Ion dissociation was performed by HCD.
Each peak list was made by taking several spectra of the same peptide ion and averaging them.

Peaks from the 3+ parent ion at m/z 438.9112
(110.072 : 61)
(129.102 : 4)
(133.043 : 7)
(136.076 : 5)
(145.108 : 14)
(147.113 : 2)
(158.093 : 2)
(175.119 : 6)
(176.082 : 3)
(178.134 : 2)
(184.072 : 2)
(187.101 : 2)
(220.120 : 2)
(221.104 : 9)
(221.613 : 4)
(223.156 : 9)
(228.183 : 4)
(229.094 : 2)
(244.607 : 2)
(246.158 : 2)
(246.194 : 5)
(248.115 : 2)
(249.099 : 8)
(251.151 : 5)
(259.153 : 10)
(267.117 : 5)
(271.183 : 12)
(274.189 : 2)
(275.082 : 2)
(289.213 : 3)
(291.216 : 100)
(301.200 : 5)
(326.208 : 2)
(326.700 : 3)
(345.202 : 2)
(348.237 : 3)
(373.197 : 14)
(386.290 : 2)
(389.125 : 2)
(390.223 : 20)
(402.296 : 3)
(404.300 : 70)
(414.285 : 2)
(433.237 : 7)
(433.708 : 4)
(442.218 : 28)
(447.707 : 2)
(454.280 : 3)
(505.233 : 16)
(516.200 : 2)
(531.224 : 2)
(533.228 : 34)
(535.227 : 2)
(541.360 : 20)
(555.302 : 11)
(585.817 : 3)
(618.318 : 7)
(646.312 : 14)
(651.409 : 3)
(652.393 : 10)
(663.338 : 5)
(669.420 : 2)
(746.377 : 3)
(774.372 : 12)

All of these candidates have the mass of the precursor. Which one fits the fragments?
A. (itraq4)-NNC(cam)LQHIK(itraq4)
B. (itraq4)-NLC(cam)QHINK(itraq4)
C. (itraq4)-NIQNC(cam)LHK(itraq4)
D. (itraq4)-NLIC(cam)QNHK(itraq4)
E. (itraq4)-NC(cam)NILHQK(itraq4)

The peptide is (itraq4)-NNC(cam)LQHIK(itraq4) (A).

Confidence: 0.99
Interpreted peaks:
H immonium: 110.072
C(cam) immonium: 133.043
whole tag: 145.108
int HI-CO: 223.156
int HI: 251.151
b1: 259.153
y3^2: 271.183
y1-NH3: 274.189
int NC(cam): 275.082
y1: 291.216
y4-NH3^2: 326.700
a2: 345.202
b2: 373.197
y2-H2O: 386.290
y2: 404.300
parent-NH3^3: 433.237
b6-NH3^2: 447.707
a3: 505.233
b3-NH3: 516.200
b3: 533.228
y3: 541.360
a4: 618.318
b4: 646.312
y4-H2O: 651.409
y4-NH3: 652.393
y4: 669.420
a5: 746.377
b5: 774.372